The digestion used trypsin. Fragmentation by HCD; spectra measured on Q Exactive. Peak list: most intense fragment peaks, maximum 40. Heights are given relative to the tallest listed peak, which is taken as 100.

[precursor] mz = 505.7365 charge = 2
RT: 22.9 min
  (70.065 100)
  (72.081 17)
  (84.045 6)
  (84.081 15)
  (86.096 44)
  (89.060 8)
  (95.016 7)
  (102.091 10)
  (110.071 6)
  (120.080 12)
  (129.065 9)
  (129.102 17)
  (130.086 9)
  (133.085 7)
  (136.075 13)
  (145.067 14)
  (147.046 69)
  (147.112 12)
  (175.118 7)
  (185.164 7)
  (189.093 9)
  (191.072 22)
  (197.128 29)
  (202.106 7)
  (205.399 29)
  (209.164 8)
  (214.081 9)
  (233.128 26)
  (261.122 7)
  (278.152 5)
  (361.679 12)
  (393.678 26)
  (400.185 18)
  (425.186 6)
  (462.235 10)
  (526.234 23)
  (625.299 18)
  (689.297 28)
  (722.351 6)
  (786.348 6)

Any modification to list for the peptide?
Yes, it bears cyclisation to pyroglutamate on the N-terminus and oxidation on M6.

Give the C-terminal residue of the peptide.
Lysine, i.e. K.

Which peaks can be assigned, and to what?
147.112 is y1 +K | 278.152 is y2 +M | 425.186 is y3 +M(ox) | 526.234 is y4 +T | 689.297 is y5 +Y | 786.348 is y6 +P | 393.678 is y6^2 | 129.102 is y1-H2O | 130.086 is y1-NH3 | 462.235 is y4-CH4SO | 625.299 is y5-CH4SO | 722.351 is y6-CH4SO | 361.679 is y6-CH4SO^2 | 84.045 is a1 | 197.128 is a2 | 233.128 is int PY-CO | 261.122 is int PY | 70.065 is imm(P) | 84.081 is imm(K-NH3) | 86.096 is imm(L/I) | 136.075 is imm(Y)

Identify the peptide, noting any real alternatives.
(pyro)-QIPYTM(ox)MK
Reliability: 95%

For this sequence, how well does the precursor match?
We calculate m/z 505.7379, so the error is -2.8 ppm.

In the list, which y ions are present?
y1, y2, y3, y4, y5 and y6.

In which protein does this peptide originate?
Solute carrier family 25 member 3 (Slc25a3, Q8VEM8), residues 222 to 229.